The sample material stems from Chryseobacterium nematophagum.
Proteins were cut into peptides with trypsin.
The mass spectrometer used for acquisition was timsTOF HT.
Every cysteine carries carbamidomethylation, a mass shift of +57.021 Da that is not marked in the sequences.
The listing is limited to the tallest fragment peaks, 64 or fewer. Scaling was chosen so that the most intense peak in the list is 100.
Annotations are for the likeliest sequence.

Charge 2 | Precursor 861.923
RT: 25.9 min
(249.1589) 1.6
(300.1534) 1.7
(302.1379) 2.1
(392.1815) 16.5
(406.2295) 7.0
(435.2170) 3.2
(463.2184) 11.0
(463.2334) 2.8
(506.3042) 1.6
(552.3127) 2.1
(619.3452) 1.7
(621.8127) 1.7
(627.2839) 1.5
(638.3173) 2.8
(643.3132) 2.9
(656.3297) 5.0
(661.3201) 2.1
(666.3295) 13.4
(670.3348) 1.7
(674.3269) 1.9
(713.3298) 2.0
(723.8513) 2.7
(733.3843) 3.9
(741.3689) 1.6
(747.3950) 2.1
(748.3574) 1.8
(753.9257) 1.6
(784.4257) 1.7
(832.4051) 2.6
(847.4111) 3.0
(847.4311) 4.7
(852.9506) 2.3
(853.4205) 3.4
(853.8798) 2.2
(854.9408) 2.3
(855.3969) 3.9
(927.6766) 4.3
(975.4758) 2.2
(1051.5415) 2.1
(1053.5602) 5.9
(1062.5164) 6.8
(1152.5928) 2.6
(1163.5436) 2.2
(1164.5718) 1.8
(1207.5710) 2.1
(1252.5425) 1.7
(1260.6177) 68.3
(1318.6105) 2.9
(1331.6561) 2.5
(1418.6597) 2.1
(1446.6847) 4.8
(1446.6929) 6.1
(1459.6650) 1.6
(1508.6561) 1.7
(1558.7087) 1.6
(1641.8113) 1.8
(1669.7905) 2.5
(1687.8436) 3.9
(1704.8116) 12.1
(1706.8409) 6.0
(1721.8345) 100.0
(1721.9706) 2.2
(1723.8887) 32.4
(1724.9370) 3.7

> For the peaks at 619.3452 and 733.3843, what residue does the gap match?
Gap 114.0391: asparagine (N), residue mass 114.0429.

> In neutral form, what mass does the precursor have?
Using (m/z − 1.00728) × 2, the mass is 1721.831 Da.

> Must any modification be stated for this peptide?
The answer is no.

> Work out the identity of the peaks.
406.23 = y4, 619.35 = y6, 733.38 = y7, 847.43 = y8, 975.48 = y9, 1062.52 = y10, 1260.62 = y12, 1331.66 = y13, 666.33 = y13++, 1446.68 = y14, 723.85 = y14++, 392.18 = b3, 463.22 = b4, 661.32 = b6, 748.36 = b7, 1418.66 = b13, 621.81 = y12-H2O++, 643.31 = b6-H2O, 1558.71 = b15-H2O, 249.16 = a2, 300.15 = internal LDA

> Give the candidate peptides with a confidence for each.
YLDAPTSQNNNVTTGK, 0.99

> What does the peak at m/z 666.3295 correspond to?
m/z 666.3295 is assigned as y13++, that is, the last 13 residues (APTSQNNNVTTGK), charge 2+.

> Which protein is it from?
CTP synthase (pyrG, A0A3M7L7K0), residues 82 to 97.

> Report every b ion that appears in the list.
b3, b4, b6, b7 and b13.

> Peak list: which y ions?
y4, y6, y7, y8, y9, y10, y12, y13 and y14.